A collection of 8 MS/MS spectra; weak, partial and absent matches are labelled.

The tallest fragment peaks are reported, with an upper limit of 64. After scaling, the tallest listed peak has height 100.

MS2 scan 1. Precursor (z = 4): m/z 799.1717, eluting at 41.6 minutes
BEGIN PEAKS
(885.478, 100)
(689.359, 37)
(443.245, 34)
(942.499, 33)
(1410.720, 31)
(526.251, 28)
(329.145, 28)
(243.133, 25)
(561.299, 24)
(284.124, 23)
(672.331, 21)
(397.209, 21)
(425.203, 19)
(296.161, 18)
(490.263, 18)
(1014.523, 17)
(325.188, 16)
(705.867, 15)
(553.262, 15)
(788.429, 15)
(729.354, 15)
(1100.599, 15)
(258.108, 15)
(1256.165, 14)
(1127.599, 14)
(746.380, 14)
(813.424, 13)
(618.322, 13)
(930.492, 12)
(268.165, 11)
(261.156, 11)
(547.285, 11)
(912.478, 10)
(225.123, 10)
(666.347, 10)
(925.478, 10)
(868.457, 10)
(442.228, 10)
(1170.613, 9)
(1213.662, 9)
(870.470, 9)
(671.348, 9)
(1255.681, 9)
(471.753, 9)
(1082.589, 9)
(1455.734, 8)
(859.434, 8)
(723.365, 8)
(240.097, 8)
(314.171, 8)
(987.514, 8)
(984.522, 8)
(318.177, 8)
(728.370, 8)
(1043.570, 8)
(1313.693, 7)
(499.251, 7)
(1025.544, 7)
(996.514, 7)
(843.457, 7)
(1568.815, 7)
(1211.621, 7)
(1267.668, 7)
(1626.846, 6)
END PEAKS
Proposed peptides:
#1 ELAEQLGLSTGEK(cam)EKLPGELEPVQATQNK: very low
#2 ELAEQLGLSTGEKEK(cam)LPGELEPVQATQNK: very low
#3 ELAEQLGLSTGEKE(cam)KLPGELEPVQATQNK: very low
#4 ELAEQLGLSTGE(cam)KEKLPGELEPVQATQNK: very low
Too few site-determining ions to place the modification firmly.
Ions assigned (first sequence):
BEGIN PEAKS
(885.478, 100) <y8>
(689.359, 37) <y6>
(443.245, 34) <y8(2+)>
(942.499, 33) <unassigned>
(1410.720, 31) <y13>
(526.251, 28) <internal PGELE>
(329.145, 28) <internal AEQ>
(243.133, 25) <b2>
(561.299, 24) <y5>
(284.124, 23) <internal PGE>
(672.331, 21) <y6-NH3>
(397.209, 21) <internal LPGE>
(425.203, 19) <b4-H2O>
(296.161, 18) <b3-H2O>
(490.263, 18) <y4>
(1014.523, 17) <y9>
(325.188, 16) <internal PVQ>
(705.867, 15) <y13(2+)>
(553.262, 15) <b5-H2O>
(788.429, 15) <y7>
(729.354, 15) <unassigned>
(1100.599, 15) <unassigned>
(258.108, 15) <internal EQ>
(1256.165, 14) <unassigned>
(1127.599, 14) <y10>
(746.380, 14) <unassigned>
(813.424, 13) <unassigned>
(618.322, 13) <unassigned>
(930.492, 12) <unassigned>
(268.165, 11) <internal LPG>
(261.156, 11) <y2>
(547.285, 11) <unassigned>
(912.478, 10) <unassigned>
(225.123, 10) <b2-H2O>
(666.347, 10) <b6-H2O>
(925.478, 10) <unassigned>
(868.457, 10) <y8-NH3>
(442.228, 10) <internal LAEQ>
(1170.613, 9) <y21(2+)>
(1213.662, 9) <unassigned>
(870.470, 9) <unassigned>
(671.348, 9) <y6-H2O>
(1255.681, 9) <y23(2+)>
(471.753, 9) <unassigned>
(1082.589, 9) <unassigned>
(1455.734, 8) <unassigned>
(859.434, 8) <unassigned>
(723.365, 8) <b7-H2O>
(240.097, 8) <internal EQ-H2O>
(314.171, 8) <b3>
(987.514, 8) <unassigned>
(984.522, 8) <y27(3+)>
(318.177, 8) <unassigned>
(728.370, 8) <unassigned>
(1043.570, 8) <unassigned>
(1313.693, 7) <y12>
(499.251, 7) <y9-NH3(2+)>
(1025.544, 7) <unassigned>
(996.514, 7) <y9-H2O>
(843.457, 7) <unassigned>
(1568.815, 7) <unassigned>
(1211.621, 7) <unassigned>
(1267.668, 7) <unassigned>
(1626.846, 6) <unassigned>
END PEAKS

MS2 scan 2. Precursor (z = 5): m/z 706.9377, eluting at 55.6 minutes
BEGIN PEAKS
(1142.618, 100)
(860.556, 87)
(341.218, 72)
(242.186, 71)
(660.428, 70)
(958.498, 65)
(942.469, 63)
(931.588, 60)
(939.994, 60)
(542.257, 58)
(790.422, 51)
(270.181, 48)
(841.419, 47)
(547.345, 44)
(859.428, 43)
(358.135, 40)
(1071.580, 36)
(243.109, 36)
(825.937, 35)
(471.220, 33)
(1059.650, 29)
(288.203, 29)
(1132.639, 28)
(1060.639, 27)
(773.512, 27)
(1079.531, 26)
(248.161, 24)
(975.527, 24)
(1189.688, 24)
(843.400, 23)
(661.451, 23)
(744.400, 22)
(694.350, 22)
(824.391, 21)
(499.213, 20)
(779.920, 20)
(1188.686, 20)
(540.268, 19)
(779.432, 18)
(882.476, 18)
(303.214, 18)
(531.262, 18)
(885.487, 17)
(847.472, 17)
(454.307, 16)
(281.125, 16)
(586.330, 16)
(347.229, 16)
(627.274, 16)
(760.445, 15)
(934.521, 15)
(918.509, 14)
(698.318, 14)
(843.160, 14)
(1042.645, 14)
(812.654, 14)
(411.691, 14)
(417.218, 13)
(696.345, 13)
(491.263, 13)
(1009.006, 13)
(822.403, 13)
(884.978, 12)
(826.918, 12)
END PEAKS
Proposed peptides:
#1 (cam)-YPIEHGIITNWDDM(ox)EKIWHHTFYNELR: very low
Ions assigned:
BEGIN PEAKS
(1142.618, 100) <unassigned>
(860.556, 87) <unassigned>
(341.218, 72) <unassigned>
(242.186, 71) <unassigned>
(660.428, 70) <unassigned>
(958.498, 65) <unassigned>
(942.469, 63) <y7>
(931.588, 60) <unassigned>
(939.994, 60) <unassigned>
(542.257, 58) <b4-H2O>
(790.422, 51) <unassigned>
(270.181, 48) <unassigned>
(841.419, 47) <y6>
(547.345, 44) <unassigned>
(859.428, 43) <unassigned>
(358.135, 40) <unassigned>
(1071.580, 36) <unassigned>
(243.109, 36) <unassigned>
(825.937, 35) <unassigned>
(471.220, 33) <unassigned>
(1059.650, 29) <unassigned>
(288.203, 29) <y2>
(1132.639, 28) <unassigned>
(1060.639, 27) <unassigned>
(773.512, 27) <unassigned>
(1079.531, 26) <y8>
(248.161, 24) <unassigned>
(975.527, 24) <unassigned>
(1189.688, 24) <unassigned>
(843.400, 23) <unassigned>
(661.451, 23) <unassigned>
(744.400, 22) <unassigned>
(694.350, 22) <y5>
(824.391, 21) <y6-NH3>
(499.213, 20) <unassigned>
(779.920, 20) <unassigned>
(1188.686, 20) <unassigned>
(540.268, 19) <y8(2+)>
(779.432, 18) <unassigned>
(882.476, 18) <unassigned>
(303.214, 18) <unassigned>
(531.262, 18) <y8-H2O(2+)>
(885.487, 17) <unassigned>
(847.472, 17) <unassigned>
(454.307, 16) <unassigned>
(281.125, 16) <unassigned>
(586.330, 16) <unassigned>
(347.229, 16) <unassigned>
(627.274, 16) <unassigned>
(760.445, 15) <unassigned>
(934.521, 15) <unassigned>
(918.509, 14) <unassigned>
(698.318, 14) <unassigned>
(843.160, 14) <unassigned>
(1042.645, 14) <unassigned>
(812.654, 14) <unassigned>
(411.691, 14) <unassigned>
(417.218, 13) <unassigned>
(696.345, 13) <unassigned>
(491.263, 13) <unassigned>
(1009.006, 13) <unassigned>
(822.403, 13) <unassigned>
(884.978, 12) <unassigned>
(826.918, 12) <unassigned>
END PEAKS

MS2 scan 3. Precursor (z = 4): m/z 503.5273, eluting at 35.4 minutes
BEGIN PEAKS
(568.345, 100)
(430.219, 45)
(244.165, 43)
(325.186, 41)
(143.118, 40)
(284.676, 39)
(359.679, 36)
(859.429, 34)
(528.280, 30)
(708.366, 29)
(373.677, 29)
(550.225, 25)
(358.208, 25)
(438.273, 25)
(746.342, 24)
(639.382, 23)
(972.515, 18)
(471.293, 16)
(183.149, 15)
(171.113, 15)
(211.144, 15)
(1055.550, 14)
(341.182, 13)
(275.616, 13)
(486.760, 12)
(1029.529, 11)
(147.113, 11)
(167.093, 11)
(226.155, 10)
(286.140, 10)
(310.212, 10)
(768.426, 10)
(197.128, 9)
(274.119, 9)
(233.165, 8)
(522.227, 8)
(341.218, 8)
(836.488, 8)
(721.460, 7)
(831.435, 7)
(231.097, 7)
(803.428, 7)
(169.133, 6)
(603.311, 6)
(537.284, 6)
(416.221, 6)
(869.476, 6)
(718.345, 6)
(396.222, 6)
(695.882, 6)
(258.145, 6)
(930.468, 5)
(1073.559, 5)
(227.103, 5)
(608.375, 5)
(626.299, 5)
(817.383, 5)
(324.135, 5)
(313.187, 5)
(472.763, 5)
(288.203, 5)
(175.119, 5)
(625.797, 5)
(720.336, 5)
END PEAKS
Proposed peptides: none found

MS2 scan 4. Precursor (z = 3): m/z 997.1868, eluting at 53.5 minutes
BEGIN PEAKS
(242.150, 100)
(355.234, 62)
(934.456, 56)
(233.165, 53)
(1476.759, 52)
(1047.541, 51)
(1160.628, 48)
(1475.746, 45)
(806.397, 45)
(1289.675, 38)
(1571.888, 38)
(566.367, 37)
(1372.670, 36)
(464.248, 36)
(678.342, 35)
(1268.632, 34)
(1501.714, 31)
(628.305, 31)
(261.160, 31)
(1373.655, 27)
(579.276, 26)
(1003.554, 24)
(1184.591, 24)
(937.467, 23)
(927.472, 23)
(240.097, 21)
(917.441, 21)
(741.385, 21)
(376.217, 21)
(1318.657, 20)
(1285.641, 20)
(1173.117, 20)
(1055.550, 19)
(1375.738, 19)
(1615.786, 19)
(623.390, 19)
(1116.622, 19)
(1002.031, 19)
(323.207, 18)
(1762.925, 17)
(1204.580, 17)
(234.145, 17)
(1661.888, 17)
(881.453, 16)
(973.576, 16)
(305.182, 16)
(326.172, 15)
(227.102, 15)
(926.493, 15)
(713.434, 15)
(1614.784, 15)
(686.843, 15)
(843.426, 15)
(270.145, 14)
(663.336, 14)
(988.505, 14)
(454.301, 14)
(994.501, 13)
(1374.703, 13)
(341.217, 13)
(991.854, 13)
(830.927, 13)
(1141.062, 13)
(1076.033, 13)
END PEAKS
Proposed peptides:
#1 LQLVKEEYITSALESTEEK(cam)LHDAASK: medium
#2 LQLVKEEYITSALESTEE(cam)KLHDAASK: very low
Too few site-determining ions to place the modification firmly.
Ions assigned (first sequence):
BEGIN PEAKS
(242.150, 100) <b2>
(355.234, 62) <b3>
(934.456, 56) <unassigned>
(233.165, 53) <unassigned>
(1476.759, 52) <unassigned>
(1047.541, 51) <unassigned>
(1160.628, 48) <unassigned>
(1475.746, 45) <unassigned>
(806.397, 45) <unassigned>
(1289.675, 38) <unassigned>
(1571.888, 38) <unassigned>
(566.367, 37) <unassigned>
(1372.670, 36) <y12>
(464.248, 36) <unassigned>
(678.342, 35) <unassigned>
(1268.632, 34) <y22(2+)>
(1501.714, 31) <y13>
(628.305, 31) <y6>
(261.160, 31) <unassigned>
(1373.655, 27) <unassigned>
(579.276, 26) <unassigned>
(1003.554, 24) <b8>
(1184.591, 24) <y10>
(937.467, 23) <y17(2+)>
(927.472, 23) <unassigned>
(240.097, 21) <unassigned>
(917.441, 21) <unassigned>
(741.385, 21) <y7>
(376.217, 21) <y4>
(1318.657, 20) <unassigned>
(1285.641, 20) <y11>
(1173.117, 20) <b20-NH3(2+)>
(1055.550, 19) <y9>
(1375.738, 19) <b12>
(1615.786, 19) <y14 iso1>
(623.390, 19) <unassigned>
(1116.622, 19) <b9>
(1002.031, 19) <unassigned>
(323.207, 18) <unassigned>
(1762.925, 17) <unassigned>
(1204.580, 17) <y21(2+)>
(234.145, 17) <y2>
(1661.888, 17) <unassigned>
(881.453, 16) <unassigned>
(973.576, 16) <unassigned>
(305.182, 16) <y3>
(326.172, 15) <unassigned>
(227.102, 15) <unassigned>
(926.493, 15) <y8>
(713.434, 15) <unassigned>
(1614.784, 15) <y14>
(686.843, 15) <y12(2+)>
(843.426, 15) <y15(2+)>
(270.145, 14) <unassigned>
(663.336, 14) <unassigned>
(988.505, 14) <unassigned>
(454.301, 14) <b4>
(994.501, 13) <unassigned>
(1374.703, 13) <y24(2+)>
(341.217, 13) <internal QLV>
(991.854, 13) <unassigned>
(830.927, 13) <unassigned>
(1141.062, 13) <unassigned>
(1076.033, 13) <unassigned>
END PEAKS

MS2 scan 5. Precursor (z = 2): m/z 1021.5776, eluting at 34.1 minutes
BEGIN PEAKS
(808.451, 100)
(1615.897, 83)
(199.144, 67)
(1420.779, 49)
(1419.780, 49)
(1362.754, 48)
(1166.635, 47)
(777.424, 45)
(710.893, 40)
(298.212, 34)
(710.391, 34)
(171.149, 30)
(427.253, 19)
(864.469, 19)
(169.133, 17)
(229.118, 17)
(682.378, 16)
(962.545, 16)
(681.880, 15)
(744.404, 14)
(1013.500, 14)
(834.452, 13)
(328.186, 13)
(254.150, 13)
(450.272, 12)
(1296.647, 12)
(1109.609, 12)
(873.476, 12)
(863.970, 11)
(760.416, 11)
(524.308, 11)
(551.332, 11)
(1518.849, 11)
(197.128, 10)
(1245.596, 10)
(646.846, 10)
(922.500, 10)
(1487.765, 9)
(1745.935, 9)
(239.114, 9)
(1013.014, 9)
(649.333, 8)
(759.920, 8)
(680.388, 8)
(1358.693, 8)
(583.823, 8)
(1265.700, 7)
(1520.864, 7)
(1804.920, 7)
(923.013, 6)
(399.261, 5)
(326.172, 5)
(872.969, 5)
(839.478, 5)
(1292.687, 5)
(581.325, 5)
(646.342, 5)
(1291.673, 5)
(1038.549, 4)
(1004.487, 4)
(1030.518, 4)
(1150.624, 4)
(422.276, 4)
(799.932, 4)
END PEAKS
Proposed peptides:
#1 VVVEPVGPVGFK(cam)PETFRK: medium
#2 VVVEPVGPVGFKPE(cam)TFRK: very low
Too few site-determining ions to place the modification firmly.
Ions assigned (first sequence):
BEGIN PEAKS
(808.451, 100) <y14(2+)>
(1615.897, 83) <y14>
(199.144, 67) <b2>
(1420.779, 49) <y12 iso1>
(1419.780, 49) <y12>
(1362.754, 48) <b13>
(1166.635, 47) <y9>
(777.424, 45) <y6>
(710.893, 40) <y12(2+) iso1>
(298.212, 34) <b3>
(710.391, 34) <y12(2+)>
(171.149, 30) <a2>
(427.253, 19) <b4>
(864.469, 19) <y15-NH3(2+)>
(169.133, 17) <internal PV-CO>
(229.118, 17) <internal VE>
(682.378, 16) <b13(2+) iso1>
(962.545, 16) <y7>
(681.880, 15) <b13(2+)>
(744.404, 14) <unassigned>
(1013.500, 14) <unassigned>
(834.452, 13) <unassigned>
(328.186, 13) <internal VVE>
(254.150, 13) <internal PVG>
(450.272, 12) <internal PVGPV>
(1296.647, 12) <unassigned>
(1109.609, 12) <y8>
(873.476, 12) <unassigned>
(863.970, 11) <y15-H2O(2+)>
(760.416, 11) <y13(2+) iso1>
(524.308, 11) <b5>
(551.332, 11) <y4>
(1518.849, 11) <y13>
(197.128, 10) <internal PV>
(1245.596, 10) <unassigned>
(646.846, 10) <unassigned>
(922.500, 10) <y16(2+)>
(1487.765, 9) <unassigned>
(1745.935, 9) <unassigned>
(239.114, 9) <unassigned>
(1013.014, 9) <unassigned>
(649.333, 8) <unassigned>
(759.920, 8) <y13(2+)>
(680.388, 8) <b7>
(1358.693, 8) <unassigned>
(583.823, 8) <y9(2+)>
(1265.700, 7) <y10>
(1520.864, 7) <unassigned>
(1804.920, 7) <unassigned>
(923.013, 6) <unassigned>
(399.261, 5) <a4>
(326.172, 5) <internal VEP>
(872.969, 5) <y15(2+)>
(839.478, 5) <unassigned>
(1292.687, 5) <unassigned>
(581.325, 5) <unassigned>
(646.342, 5) <unassigned>
(1291.673, 5) <unassigned>
(1038.549, 4) <unassigned>
(1004.487, 4) <unassigned>
(1030.518, 4) <unassigned>
(1150.624, 4) <unassigned>
(422.276, 4) <unassigned>
(799.932, 4) <y14-NH3(2+)>
END PEAKS

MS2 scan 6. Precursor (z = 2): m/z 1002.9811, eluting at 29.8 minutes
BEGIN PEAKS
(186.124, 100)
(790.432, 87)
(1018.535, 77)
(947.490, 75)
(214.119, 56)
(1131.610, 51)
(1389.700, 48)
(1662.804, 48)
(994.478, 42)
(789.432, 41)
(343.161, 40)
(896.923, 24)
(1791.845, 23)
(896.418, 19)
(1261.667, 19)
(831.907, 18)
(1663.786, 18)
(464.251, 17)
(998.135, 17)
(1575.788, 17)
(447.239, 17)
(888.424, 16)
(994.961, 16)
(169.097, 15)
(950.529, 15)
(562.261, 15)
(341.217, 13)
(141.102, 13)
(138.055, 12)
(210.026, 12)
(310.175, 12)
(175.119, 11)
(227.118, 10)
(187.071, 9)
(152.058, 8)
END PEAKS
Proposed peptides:
#1 NVESGEEELASK(cam)LDHYK: medium
Ions assigned:
BEGIN PEAKS
(186.124, 100) <a2>
(790.432, 87) <unassigned>
(1018.535, 77) <y8>
(947.490, 75) <y7>
(214.119, 56) <b2>
(1131.610, 51) <y9>
(1389.700, 48) <y11>
(1662.804, 48) <y14>
(994.478, 42) <prec-NH3(2+)>
(789.432, 41) <unassigned>
(343.161, 40) <b3>
(896.923, 24) <y15(2+) iso1>
(1791.845, 23) <y15>
(896.418, 19) <y15(2+)>
(1261.667, 19) <unassigned>
(831.907, 18) <y14(2+)>
(1663.786, 18) <unassigned>
(464.251, 17) <unassigned>
(998.135, 17) <unassigned>
(1575.788, 17) <y13>
(447.239, 17) <y3>
(888.424, 16) <unassigned>
(994.961, 16) <unassigned>
(169.097, 15) <unassigned>
(950.529, 15) <unassigned>
(562.261, 15) <y4>
(341.217, 13) <unassigned>
(141.102, 13) <unassigned>
(138.055, 12) <unassigned>
(210.026, 12) <unassigned>
(310.175, 12) <y2>
(175.119, 11) <unassigned>
(227.118, 10) <unassigned>
(187.071, 9) <internal GE>
(152.058, 8) <unassigned>
END PEAKS

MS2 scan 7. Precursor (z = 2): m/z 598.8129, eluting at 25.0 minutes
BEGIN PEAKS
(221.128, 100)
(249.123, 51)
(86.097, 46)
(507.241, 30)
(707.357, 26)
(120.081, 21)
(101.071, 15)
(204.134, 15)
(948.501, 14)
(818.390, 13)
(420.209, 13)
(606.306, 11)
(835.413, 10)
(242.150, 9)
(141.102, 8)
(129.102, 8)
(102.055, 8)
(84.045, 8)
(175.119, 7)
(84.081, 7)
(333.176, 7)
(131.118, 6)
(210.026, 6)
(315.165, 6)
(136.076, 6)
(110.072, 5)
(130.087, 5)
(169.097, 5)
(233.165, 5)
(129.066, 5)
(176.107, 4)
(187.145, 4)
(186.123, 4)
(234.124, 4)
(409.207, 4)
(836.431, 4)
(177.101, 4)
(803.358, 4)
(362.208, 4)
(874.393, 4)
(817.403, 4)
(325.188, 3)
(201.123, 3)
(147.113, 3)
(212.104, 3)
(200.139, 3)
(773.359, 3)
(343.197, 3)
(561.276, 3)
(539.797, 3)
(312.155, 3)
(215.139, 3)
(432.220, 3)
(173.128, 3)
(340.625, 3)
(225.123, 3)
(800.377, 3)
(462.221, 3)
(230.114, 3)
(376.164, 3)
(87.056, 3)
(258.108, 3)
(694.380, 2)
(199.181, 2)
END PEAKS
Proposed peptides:
#1 TFLQTVSSE(cam)K: medium
Ions assigned:
BEGIN PEAKS
(221.128, 100) <a2>
(249.123, 51) <b2>
(86.097, 46) <immonium L/I>
(507.241, 30) <y4>
(707.357, 26) <y6>
(120.081, 21) <immonium F>
(101.071, 15) <immonium Q>
(204.134, 15) <unassigned>
(948.501, 14) <y8>
(818.390, 13) <y7-NH3>
(420.209, 13) <y3>
(606.306, 11) <y5>
(835.413, 10) <y7>
(242.150, 9) <internal LQ>
(141.102, 8) <unassigned>
(129.102, 8) <y1-H2O>
(102.055, 8) <unassigned>
(84.045, 8) <immonium Q-NH3>
(175.119, 7) <unassigned>
(84.081, 7) <immonium K-NH3>
(333.176, 7) <y2>
(131.118, 6) <unassigned>
(210.026, 6) <unassigned>
(315.165, 6) <y2-H2O>
(136.076, 6) <unassigned>
(110.072, 5) <unassigned>
(130.087, 5) <y1-NH3>
(169.097, 5) <unassigned>
(233.165, 5) <unassigned>
(129.066, 5) <unassigned>
(176.107, 4) <unassigned>
(187.145, 4) <unassigned>
(186.123, 4) <unassigned>
(234.124, 4) <unassigned>
(409.207, 4) <y7-H2O(2+)>
(836.431, 4) <unassigned>
(177.101, 4) <unassigned>
(803.358, 4) <unassigned>
(362.208, 4) <b3>
(874.393, 4) <unassigned>
(817.403, 4) <y7-H2O>
(325.188, 3) <internal LQT-H2O>
(201.123, 3) <internal TV>
(147.113, 3) <y1>
(212.104, 3) <internal QT-H2O>
(200.139, 3) <unassigned>
(773.359, 3) <unassigned>
(343.197, 3) <internal LQT>
(561.276, 3) <unassigned>
(539.797, 3) <unassigned>
(312.155, 3) <unassigned>
(215.139, 3) <unassigned>
(432.220, 3) <unassigned>
(173.128, 3) <internal TV-CO>
(340.625, 3) <unassigned>
(225.123, 3) <unassigned>
(800.377, 3) <unassigned>
(462.221, 3) <unassigned>
(230.114, 3) <internal QT>
(376.164, 3) <unassigned>
(87.056, 3) <unassigned>
(258.108, 3) <unassigned>
(694.380, 2) <unassigned>
(199.181, 2) <unassigned>
END PEAKS

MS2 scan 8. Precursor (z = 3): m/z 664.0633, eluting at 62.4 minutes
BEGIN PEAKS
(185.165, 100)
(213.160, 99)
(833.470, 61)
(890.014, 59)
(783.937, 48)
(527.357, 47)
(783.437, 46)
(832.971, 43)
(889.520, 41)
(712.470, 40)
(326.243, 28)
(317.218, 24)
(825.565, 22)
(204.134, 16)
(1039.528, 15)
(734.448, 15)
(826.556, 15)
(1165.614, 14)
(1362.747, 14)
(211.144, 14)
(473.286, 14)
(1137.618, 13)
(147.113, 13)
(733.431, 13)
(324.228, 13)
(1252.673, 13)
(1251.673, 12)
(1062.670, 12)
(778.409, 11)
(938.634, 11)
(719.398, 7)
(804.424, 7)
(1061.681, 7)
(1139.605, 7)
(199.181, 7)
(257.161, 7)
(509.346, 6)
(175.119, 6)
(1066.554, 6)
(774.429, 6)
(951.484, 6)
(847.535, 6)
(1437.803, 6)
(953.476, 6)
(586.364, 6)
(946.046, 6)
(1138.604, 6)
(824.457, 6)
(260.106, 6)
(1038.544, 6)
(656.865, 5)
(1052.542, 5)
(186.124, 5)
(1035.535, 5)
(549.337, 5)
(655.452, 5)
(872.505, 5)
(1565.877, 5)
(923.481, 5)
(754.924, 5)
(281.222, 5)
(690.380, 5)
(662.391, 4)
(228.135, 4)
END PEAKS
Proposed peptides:
#1 VLLVGADNFTLLGKPLLGK with a sodium ion in place of a proton (+21.982 Da) (unlocalised): fairly high
Ions assigned:
BEGIN PEAKS
(185.165, 100) <a2>
(213.160, 99) <b2>
(833.470, 61) <y16(2+) iso1>
(890.014, 59) <y17(2+) iso1>
(783.937, 48) <y15(2+) iso1>
(527.357, 47) <y5>
(783.437, 46) <y15(2+)>
(832.971, 43) <y16(2+)>
(889.520, 41) <y17(2+)>
(712.470, 40) <y7>
(326.243, 28) <b3>
(317.218, 24) <y3>
(825.565, 22) <y8>
(204.134, 16) <y2>
(1039.528, 15) <unassigned>
(734.448, 15) <unassigned>
(826.556, 15) <unassigned>
(1165.614, 14) <b11>
(1362.747, 14) <unassigned>
(211.144, 14) <internal PL>
(473.286, 14) <unassigned>
(1137.618, 13) <unassigned>
(147.113, 13) <y1>
(733.431, 13) <unassigned>
(324.228, 13) <internal PLL>
(1252.673, 13) <unassigned>
(1251.673, 12) <unassigned>
(1062.670, 12) <unassigned>
(778.409, 11) <unassigned>
(938.634, 11) <y9>
(719.398, 7) <y13(2+)>
(804.424, 7) <b8>
(1061.681, 7) <unassigned>
(1139.605, 7) <unassigned>
(199.181, 7) <unassigned>
(257.161, 7) <unassigned>
(509.346, 6) <unassigned>
(175.119, 6) <unassigned>
(1066.554, 6) <unassigned>
(774.429, 6) <y15-H2O(2+)>
(951.484, 6) <b9>
(847.535, 6) <unassigned>
(1437.803, 6) <y13>
(953.476, 6) <unassigned>
(586.364, 6) <unassigned>
(946.046, 6) <y18(2+)>
(1138.604, 6) <unassigned>
(824.457, 6) <y16-NH3(2+)>
(260.106, 6) <unassigned>
(1038.544, 6) <unassigned>
(656.865, 5) <unassigned>
(1052.542, 5) <b10>
(186.124, 5) <y2-H2O>
(1035.535, 5) <unassigned>
(549.337, 5) <unassigned>
(655.452, 5) <y6>
(872.505, 5) <unassigned>
(1565.877, 5) <y15>
(923.481, 5) <unassigned>
(754.924, 5) <y14(2+)>
(281.222, 5) <unassigned>
(690.380, 5) <b7>
(662.391, 4) <unassigned>
(228.135, 4) <internal VGA>
END PEAKS

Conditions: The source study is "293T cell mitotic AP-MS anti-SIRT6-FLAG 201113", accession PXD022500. Biological source: Homo sapiens. Sample conditions: strain: HEK293T; material: cells; treatment: paclitaxel (mitotic arrest); time: mitosis; medium: DMEM with 10% fetal bovine serum; extract: anti-FLAG immunoprecipitation, in-gel digest. Digestion of the proteins employed trypsin. Instrument: Q Exactive HF (fragmentation by HCD).